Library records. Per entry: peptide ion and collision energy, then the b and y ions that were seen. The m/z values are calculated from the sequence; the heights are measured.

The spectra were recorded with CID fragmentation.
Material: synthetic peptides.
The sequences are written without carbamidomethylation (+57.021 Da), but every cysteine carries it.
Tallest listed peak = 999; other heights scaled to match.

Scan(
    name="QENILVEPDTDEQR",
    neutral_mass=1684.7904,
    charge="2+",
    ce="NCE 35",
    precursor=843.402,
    mz_values=np.array([258.108,303.178,372.151,430.691,432.220,485.235,495.212,547.247,598.320,601.288,648.295,657.830,697.388,714.852,763.322,779.373,826.430,860.374,923.483,989.417,1038.510,1088.485,1139.558,1201.570,1254.585,1314.654,1383.627,1428.697,1511.686,1557.739]),
    intensity_values=np.array([10,13,27,1,28,71,1,17,88,7,71,4,245,16,18,4,265,914,3,999,14,392,4,303,13,26,9,29,6,1]),
    ion=["b2+","y2+","b3+","y7++","y3+","b4+","y8++","y4+","b5+","y10++","y5+","y11++","b6+","y12++","y6+","y13++","b7+","y7+","b8+","y8+","b9+","y9+","b10+","y10+","b11+","y11+","b12+","y12+","b13+","y13+"]
)

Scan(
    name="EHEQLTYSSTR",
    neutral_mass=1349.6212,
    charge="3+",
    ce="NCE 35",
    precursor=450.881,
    mz_values=np.array([138.587,175.119,182.103,225.619,267.109,276.167,307.151,319.151,357.674,363.199,369.674,396.151,414.217,450.231,451.206,478.246,494.722,524.210,538.238,542.767,588.762,611.297,613.294,637.294,714.342,738.342,901.405,988.437]),
    intensity_values=np.array([2,126,5,49,6,89,501,74,253,282,999,41,86,8,8,6,249,61,29,21,33,79,724,172,98,257,26,2]),
    ion=["y2++","y1+","y3++","y4++","b2+","y2+","y5++","b5++","y6++","y3+","b6++","b3+","y7++","y4+","b7++","y8++","b8++","b4+","b9++","y9++","b10++","y10++","y5+","b5+","y6+","b6+","b7+","b8+"]
)

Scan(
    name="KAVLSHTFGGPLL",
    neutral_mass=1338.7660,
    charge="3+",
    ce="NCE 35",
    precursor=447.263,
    mz_values=np.array([132.102,150.108,200.139,206.650,245.186,250.166,299.208,318.695,342.239,369.219,399.260,412.292,421.232,456.282,464.748,471.264,499.775,548.301,604.843,636.383,704.398,737.430,884.499,941.520,998.542]),
    intensity_values=np.array([25,1,1,1,4,1,1,1,2,1,2,1,1,1,1,1,28,27,999,1,1,1,1,1,1]),
    ion=["y1+","b3++","b2+","b4++","y2+","b5++","b3+","b6++","y3+","b7++","y4+","b4+","y8++","y5+","y9++","b9++","b10++","b11++","b12++","b6+","y7+","b7+","b8+","b9+","b10+"]
)

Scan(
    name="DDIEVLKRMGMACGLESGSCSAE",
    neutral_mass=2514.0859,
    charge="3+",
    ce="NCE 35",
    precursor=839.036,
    mz_values=np.array([306.130,344.145,407.221,466.160,473.188,485.272,553.192,572.256,579.303,610.214,644.823,680.342,685.340,697.246,760.357,813.435,845.410,851.836,909.931,939.372,953.447,969.536,972.426,981.958,996.394,1021.960,1025.474,1086.481,1100.577,1105.489,1143.023,1149.005,1156.425,1157.598,1184.524,1200.537,1227.462,1288.639,1358.502,1359.676,1415.524,1519.707,1546.564,1702.665]),
    intensity_values=np.array([28,56,21,68,68,36,29,81,40,71,117,155,66,230,343,203,78,34,529,135,160,42,186,167,168,122,265,183,44,321,74,505,77,75,999,40,86,44,20,14,39,2,4,3]),
    ion=["y3+","b3+","b7++","y4+","b4+","b8++","y5+","b5+","b10++","y6+","b11++","b12++","b6+","y7+","b13++","b7+","b15++","y16++","b16++","y9+","b17++","b8+","y18++","b18++","y10+","y19++","b19++","y20++","b9+","b20++","y21++","b21++","y11+","b10+","b22++","y22++","y12+","b11+","y13+","b12+","y14+","b13+","y15+","y16+"]
)

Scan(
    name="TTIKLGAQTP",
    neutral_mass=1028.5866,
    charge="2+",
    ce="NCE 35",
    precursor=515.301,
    mz_values=np.array([203.103,217.118,279.186,316.187,345.177,407.245,414.253,416.214,444.282,457.769,464.777,473.235,557.366,586.320,614.387,685.424,714.414,813.483,827.499,914.531]),
    intensity_values=np.array([189,195,1,36,21,57,58,49,157,612,23,50,98,130,84,53,254,396,512,999]),
    ion=["b2+","y2+","b5++","b3+","y3+","b8++","y8++","y4+","b4+","b9++","y9++","y5+","b5+","y6+","b6+","b7+","y7+","b8+","y8+","b9+"]
)

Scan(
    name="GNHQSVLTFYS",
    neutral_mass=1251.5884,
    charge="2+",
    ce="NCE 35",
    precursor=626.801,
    mz_values=np.array([269.113,309.131,312.148,416.182,419.214,437.189,492.749,517.229,524.221,541.269,574.280,598.291,630.313,729.382,736.374,816.414,837.421,944.472,984.490,1081.531,1147.553]),
    intensity_values=np.array([249,7,9,130,4,25,166,252,54,7,999,5,1,21,362,17,342,13,525,4,6]),
    ion=["y2+","b3+","b6++","y3+","b8++","b4+","b9++","y4+","b5+","y9++","b10++","y10++","y5+","y6+","b7+","y7+","b8+","y8+","b9+","y9+","b10+"]
)